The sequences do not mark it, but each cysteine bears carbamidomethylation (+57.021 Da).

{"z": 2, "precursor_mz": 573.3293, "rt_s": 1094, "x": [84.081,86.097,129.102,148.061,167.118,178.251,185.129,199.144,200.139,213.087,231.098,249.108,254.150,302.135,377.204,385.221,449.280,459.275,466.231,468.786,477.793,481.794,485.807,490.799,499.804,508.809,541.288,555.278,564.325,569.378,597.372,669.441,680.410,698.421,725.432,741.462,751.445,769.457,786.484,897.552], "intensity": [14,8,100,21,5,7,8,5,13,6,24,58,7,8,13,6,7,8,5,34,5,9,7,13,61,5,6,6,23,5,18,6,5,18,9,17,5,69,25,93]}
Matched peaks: y1 +E at 148.06, y2 +T at 249.11, y3 +K at 377.20, y8²⁺ at 459.28, b3 +LDR at 385.22, b5 +LV at 597.37, b6 +T at 698.42, b7 +A at 769.46, b8 +K at 897.55, b8²⁺ at 449.28, b9²⁺ +T at 499.80, y2-H2O at 231.10, b6-H2O at 680.41, b7-H2O at 751.45, b9-H2O²⁺ at 490.80, a5 at 569.38, a7 at 741.46, precursor-H2O²⁺ at 564.33, int(AK) at 200.14, imm. K-NH3 at 84.08, imm. L/I at 86.10
What it could be:
1. LDRLVTAKTE [confident]
Chemical formula: C49H88N14O17; Calculated monoisotopic mass: 1144.6452 Da; Mass error: -1.0 ppm; Matched intensity: 66%; Cleavages seen: 7 of 9; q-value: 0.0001; Protein: Nucleolar protein 12 (NOL12, Q9UGY1); Location: 85-94

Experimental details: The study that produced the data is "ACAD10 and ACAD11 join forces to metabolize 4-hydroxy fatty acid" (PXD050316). Sampled organism(s): Homo sapiens. Enzyme: Glu-C. Note that the data were acquired on Orbitrap Fusion Lumos with HCD fragmentation.